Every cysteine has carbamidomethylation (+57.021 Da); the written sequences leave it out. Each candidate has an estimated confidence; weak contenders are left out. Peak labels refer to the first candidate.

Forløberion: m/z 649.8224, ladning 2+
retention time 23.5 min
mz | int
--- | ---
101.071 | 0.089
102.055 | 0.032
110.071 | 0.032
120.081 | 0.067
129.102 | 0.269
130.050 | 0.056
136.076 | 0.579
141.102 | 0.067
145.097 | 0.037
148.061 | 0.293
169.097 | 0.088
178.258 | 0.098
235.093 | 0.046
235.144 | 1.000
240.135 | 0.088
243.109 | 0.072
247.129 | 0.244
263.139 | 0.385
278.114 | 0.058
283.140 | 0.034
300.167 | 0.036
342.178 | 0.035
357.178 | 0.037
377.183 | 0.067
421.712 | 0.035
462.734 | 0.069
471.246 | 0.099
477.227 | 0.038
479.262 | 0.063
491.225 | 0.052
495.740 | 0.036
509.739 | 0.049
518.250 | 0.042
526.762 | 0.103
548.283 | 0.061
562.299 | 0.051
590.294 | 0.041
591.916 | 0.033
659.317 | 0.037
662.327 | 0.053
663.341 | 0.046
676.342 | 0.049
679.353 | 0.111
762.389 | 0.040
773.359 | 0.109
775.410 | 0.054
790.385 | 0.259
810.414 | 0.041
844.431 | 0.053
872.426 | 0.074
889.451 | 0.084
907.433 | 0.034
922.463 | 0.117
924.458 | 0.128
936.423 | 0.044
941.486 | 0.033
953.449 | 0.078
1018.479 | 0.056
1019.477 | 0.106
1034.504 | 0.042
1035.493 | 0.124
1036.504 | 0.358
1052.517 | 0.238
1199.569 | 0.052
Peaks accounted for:
101.071 → immonium Q
102.055 → immonium E
120.081 → immonium F
130.050 → y1-H2O
136.076 → immonium Y
148.061 → y1
235.144 → a2
243.109 → int. NQ
247.129 → y2
263.139 → b2
278.114 → int. YN
300.167 → int. NGK
342.178 → int. NQV
357.178 → y3-H2O
377.183 → b3
462.734 → b8^2
491.225 → int. TFNQ
518.250 → b9-NH3^2
526.762 → b9^2
562.299 → b5
663.341 → b6
810.414 → b7
907.433 → b8-NH3
922.463 → y8
924.458 → b8
1019.477 → y9-NH3
1034.504 → b9-H2O
1035.493 → b9-NH3
1036.504 → y9
1052.517 → b9
1199.569 → y10
First choice: VYNGKTFNQVE
Match probability: 99%
Also possible: none close
Chemical formula: C58H87N15O19
Calculated mass: 1297.6303 Da
Protein match: Small ribosomal subunit protein uS19 (RPS15, P62841)
Position in protein: 96-106
Species: Homo sapiens
Neutral mass: 1297.630 Da

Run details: The sample derives from Homo sapiens. Digestion protease: Glu-C. The measurements used Orbitrap Fusion Lumos as the mass spectrometer and HCD for fragmentation.